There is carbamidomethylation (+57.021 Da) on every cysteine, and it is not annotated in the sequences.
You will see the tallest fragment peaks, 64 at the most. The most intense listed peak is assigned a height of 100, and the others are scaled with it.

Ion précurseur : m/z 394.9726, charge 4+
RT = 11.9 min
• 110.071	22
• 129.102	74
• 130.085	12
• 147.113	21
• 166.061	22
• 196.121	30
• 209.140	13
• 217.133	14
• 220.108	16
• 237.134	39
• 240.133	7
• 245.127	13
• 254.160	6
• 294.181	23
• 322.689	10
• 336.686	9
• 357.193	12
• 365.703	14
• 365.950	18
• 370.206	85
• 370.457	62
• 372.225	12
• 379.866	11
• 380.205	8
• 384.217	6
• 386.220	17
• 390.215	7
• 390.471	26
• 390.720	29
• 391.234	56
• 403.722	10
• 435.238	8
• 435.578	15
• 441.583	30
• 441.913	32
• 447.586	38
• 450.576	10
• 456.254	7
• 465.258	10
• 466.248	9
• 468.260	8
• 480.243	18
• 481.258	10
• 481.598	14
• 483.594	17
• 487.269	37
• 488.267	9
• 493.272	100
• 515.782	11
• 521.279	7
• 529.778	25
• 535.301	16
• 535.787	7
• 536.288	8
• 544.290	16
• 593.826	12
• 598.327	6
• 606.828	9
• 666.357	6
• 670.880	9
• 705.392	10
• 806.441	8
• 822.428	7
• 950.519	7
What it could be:
* VHQRIHTGEKPFK, probability 99%
Modifications: none | Formula: C71H113N23O18 | Monoisotopic mass: 1575.8634 Da | Precursor mass error: -1.3 ppm | Intensity explained: 62% | Backbone bonds with an ion: 9 of 12 | Observed mass: 1575.861 Da | Order not fixed by the main ion series: Q3-H6
Marked peaks:
- 110.071: immonium H
- 129.102: y1-H2O
- 130.085: y1-NH3
- 147.113: y1
- 196.121: y3++
- 209.140: a2
- 217.133: internal PF-CO
- 237.134: b2
- 245.127: internal PF
- 294.181: y2
- 370.206: y12++++
- 370.457: y12++++ isotope
- 386.220: b6++
- 390.471: prec-H2O++++
- 390.720: prec-NH3++++
- 391.234: y3
- 403.722: y7++
- 447.586: y11+++
- 456.254: b8-H2O++
- 465.258: b8++
- 493.272: y12+++
- 529.778: b9++
- 593.826: b10++
- 598.327: y10-NH3++
- 670.880: y11++
- 705.392: y6
- 806.441: y7

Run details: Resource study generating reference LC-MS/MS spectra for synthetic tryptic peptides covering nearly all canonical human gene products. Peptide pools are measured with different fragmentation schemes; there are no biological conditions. Fragmentation mode: HCD. These are synthetic peptides, not a digest.